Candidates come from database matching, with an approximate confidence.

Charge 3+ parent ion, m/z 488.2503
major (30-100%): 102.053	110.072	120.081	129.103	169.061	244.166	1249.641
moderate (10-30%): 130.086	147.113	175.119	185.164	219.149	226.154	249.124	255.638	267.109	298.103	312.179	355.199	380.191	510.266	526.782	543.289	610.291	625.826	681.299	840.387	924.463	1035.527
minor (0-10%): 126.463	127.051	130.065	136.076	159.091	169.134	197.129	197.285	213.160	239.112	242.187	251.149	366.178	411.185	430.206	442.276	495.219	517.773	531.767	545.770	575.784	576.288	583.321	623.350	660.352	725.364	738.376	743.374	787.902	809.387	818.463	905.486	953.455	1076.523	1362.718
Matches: {"AN(-nh3)EIKWDLHEPK": "favoured, 75%", "anything else": "outside chance, 25%"}
Assignments:
110.072,immonium H
129.103,y1-H2O+
130.086,y1-NH3+
147.113,y1+
159.091,immonium W
169.061,b2+
226.154,y2-H2O+
239.112,internal HE-CO
242.187,internal IK
244.166,y2+
251.149,internal LH
255.638,y4++
267.109,internal HE
298.103,b3+
312.179,y5++
355.199,y3-H2O+
366.178,internal DLH
380.191,internal LHE
411.185,b4+
430.206,internal KWD
495.219,internal DLHE
510.266,y4+
517.773,y8-H2O++
526.782,y8++
543.289,internal IKWD
545.770,b9++
583.321,y9++
610.291,b10++
623.350,y5+
725.364,b6+
738.376,y6+
840.387,b7+
924.463,y7+
1035.527,y8-NH3+

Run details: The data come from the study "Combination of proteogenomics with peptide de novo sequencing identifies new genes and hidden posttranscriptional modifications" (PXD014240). The sample originates from Sordaria macrospora. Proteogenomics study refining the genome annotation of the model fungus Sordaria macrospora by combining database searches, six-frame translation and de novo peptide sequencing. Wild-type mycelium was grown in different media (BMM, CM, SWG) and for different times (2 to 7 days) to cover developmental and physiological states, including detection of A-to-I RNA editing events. The sample: strain: R19027 (wild type); genotype: wild type; genome: PRJNA391581; material: mycelium; time: 7 days; medium: BMM liquid medium; method: trypsin digestion, pH 8. Digested with trypsin.